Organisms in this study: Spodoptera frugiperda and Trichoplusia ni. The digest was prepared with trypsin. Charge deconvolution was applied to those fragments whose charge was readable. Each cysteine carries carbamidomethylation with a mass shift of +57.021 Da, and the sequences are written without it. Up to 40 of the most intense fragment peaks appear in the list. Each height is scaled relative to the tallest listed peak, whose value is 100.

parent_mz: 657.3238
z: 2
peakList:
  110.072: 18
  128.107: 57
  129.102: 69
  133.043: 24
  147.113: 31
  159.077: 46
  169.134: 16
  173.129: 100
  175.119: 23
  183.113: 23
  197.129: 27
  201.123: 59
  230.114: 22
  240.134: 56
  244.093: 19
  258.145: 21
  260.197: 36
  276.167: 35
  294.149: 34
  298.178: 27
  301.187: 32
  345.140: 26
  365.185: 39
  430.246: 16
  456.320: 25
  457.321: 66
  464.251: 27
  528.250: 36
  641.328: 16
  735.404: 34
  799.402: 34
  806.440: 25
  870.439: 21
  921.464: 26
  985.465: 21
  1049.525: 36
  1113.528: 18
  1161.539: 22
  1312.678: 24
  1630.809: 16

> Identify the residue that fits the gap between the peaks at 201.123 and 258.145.
The residue mass of glycine (G) is 57.021, which matches the gap of 57.022.

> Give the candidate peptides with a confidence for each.
VTGADAGTLYAM[Oxidation]K - very strong

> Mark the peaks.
{"a2": 173.129, "y1-H2O": 129.102, "b2": 201.123, "b3-H2O": 240.134, "y3": 365.185, "y4": 528.250, "y11-CH4SO": 1049.525, "y2": 294.149, "y7-CH4SO": 735.404, "y7": 799.402, "y3-CH4SO": 301.187, "y1": 147.113, "y4-CH4SO": 464.251, "internal TGAD": 345.140, "y9-CH4SO": 921.464, "y8-CH4SO": 806.440, "b2-H2O": 183.113, "internal TGA": 230.114, "y9": 985.465, "y8": 870.439, "b3": 258.145, "internal GAD": 244.093, "y11": 1113.528, "y5": 641.328}

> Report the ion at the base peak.
It is a2 at m/z 173.129: the first 2 residues (VT), charge 1+, minus CO.